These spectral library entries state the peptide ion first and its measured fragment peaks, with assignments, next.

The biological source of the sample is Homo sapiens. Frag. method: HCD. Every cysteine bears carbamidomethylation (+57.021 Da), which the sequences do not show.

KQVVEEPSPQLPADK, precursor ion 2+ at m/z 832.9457
129.10 20 y1-H2O
130.09 2 y1-NH3
147.11 7 y1
183.15 9
200.14 5 int. QV-CO
213.12 2
222.12 5
226.12 6 int. PQ
228.14 9 int. QV
239.15 16 b2-H2O
240.14 14 b2-NH3
244.13 2 y2-H2O
245.20 2
257.16 10 b2
262.14 11 y2
284.13 10 int. PAD
302.13 2
327.20 2 int. QVV
338.22 6 b3-H2O
339.20 7 b3-NH3
356.23 24 b3
397.21 2 b7-NH3²⁺
412.22 7 y4-H2O
430.23 100 y4
438.27 3 b4-NH3
455.30 17 b4
495.30 2
523.29 7 int. PSPQL
543.32 12 y5
584.34 13 b5
614.31 2
622.33 2
634.32 2
685.39 2 a6
695.38 2 b6-H2O
696.36 5 b6-NH3
713.39 30 b6
759.89 3 b14²⁺
760.39 5 y14-NH3²⁺
768.43 23 y7
806.40 2
815.92 3
823.94 5 precursor-H2O²⁺
824.43 8 precursor-NH3²⁺
855.46 5 y8
879.46 2 b8-H2O
880.45 3 b8-NH3
897.47 15 b8
952.51 71 y9
979.51 2
1063.56 5
1081.56 15 y10
1122.58 9 b10
1192.59 3 y11-H2O
1207.67 2 a11
1210.60 26 y11
1235.67 39 b11
1284.52 2
1309.66 30 y12
1408.73 31 y13
1409.04 2
1518.79 5 b14
1536.78 3
1671.10 2
Estimated probability: 99%

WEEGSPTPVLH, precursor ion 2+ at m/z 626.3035
110.07 12 immonium H
120.08 20
129.10 37
130.06 37
132.08 11
136.08 21
147.11 9
156.08 88 y1
159.09 78 immonium W
169.13 7 int. PV-CO
170.06 57
173.13 7
187.07 6 int. EG
197.13 10 int. PV
201.12 8
216.10 66
225.10 24
226.08 8
243.11 25
245.11 29
253.10 9
256.00 13
269.16 52 y2
271.11 25
284.01 75
288.13 44 a2
299.10 53
310.21 11 int. PVL
315.04 9
316.13 74 b2
395.23 20 int. PTPV
428.14 12
445.17 8 b3
453.98 8
455.97 7
465.28 100 y4
465.96 11
479.97 8
485.16 11
490.30 7
496.99 30
507.97 44
508.32 16
509.99 7
522.97 8
544.21 8
562.30 13
572.20 11
617.79 13 precursor-NH3²⁺
618.30 27
645.37 21 y6-H2O
663.38 79 y6
707.35 29
750.41 11 y7
751.39 9
789.42 10 y8-H2O
807.43 63 y8
839.40 8
918.47 39 y9-H2O
936.48 94 y9
993.52 20
1047.50 25 y10-H2O
1065.52 27 y10
1236.90 8
Estimated probability: 99%

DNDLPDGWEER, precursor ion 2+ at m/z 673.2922
129.10 1
130.09 1
130.97 1
147.11 1
171.15 3
175.12 6 y1
185.06 2
199.11 2
199.15 1
201.13 2
202.08 2 a2
212.07 4 b2-H2O
213.05 3 b2-NH3
227.10 1
230.08 20 b2
238.08 2
256.09 1
272.17 2
273.12 2
293.04 1
303.18 1
304.16 6 y2
310.07 5
310.14 2
327.10 5 b3-H2O
328.08 13 b3-NH3
345.11 63 b3
395.16 4
413.17 4
430.20 3 a4
433.21 2 y3
439.71 4
441.17 1 b4-NH3
444.70 7 y7²⁺
458.19 2 b4
501.24 2 y8²⁺
619.29 1 y4
652.31 5
676.31 28 y5
781.36 3
791.34 6 y6
840.39 1
870.38 2 y7-H2O
871.38 3
878.41 5
888.39 100 y7
1001.48 7 y8
1116.50 5 y9
Estimated probability: 99%